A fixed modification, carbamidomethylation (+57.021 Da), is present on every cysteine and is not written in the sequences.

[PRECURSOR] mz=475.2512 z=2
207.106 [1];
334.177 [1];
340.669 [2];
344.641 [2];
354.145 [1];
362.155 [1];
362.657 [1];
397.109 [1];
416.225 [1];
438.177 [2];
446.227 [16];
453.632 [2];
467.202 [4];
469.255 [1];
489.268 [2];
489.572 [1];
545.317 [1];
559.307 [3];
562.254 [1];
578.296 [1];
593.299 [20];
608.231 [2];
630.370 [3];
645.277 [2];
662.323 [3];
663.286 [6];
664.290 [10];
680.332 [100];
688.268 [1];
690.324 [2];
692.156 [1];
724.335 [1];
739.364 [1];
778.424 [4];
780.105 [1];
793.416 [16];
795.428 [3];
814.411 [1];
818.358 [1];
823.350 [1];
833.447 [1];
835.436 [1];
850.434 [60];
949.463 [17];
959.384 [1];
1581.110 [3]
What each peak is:
| m/z | ion |
|---|---|
| 446.227 | y4 |
| 593.299 | y5 +F |
| 680.332 | y6 +S |
| 340.669 | y6++ |
| 793.416 | y7 +I |
| 850.434 | y8 +G |
| 662.323 | y6-H2O |
Top hit: VGISFGVDR (confidence 99%)
Modifications: none; Matched intensity: 70%; Backbone bonds with an ion: 5 of 8; Source protein: Histidine--tRNA ligase, mitochondrial (PDIGIT_LOCUS773, A0A9W4U3L9); Position in protein: 435-443; Taxon: Periconia digitata; Measured neutral mass: 948.488 Da; Specificity: one end was not made by the enzyme

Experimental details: The specimen is from Periconia digitata. Mycelium ground in liquid nitrogen, sequential Tris/NaCl/urea/guanidine extraction, reduction, alkylation, trypsin digestion, C18 cleanup; nanoUHPLC timsTOF Pro PASEF DDA, Aurora C18 column, 57 min gradient. Sample conditions: strain: Y3 (CNCM I-4278); material: mycelium. Digest: trypsin. Acquisition instrument: timsTOF Pro.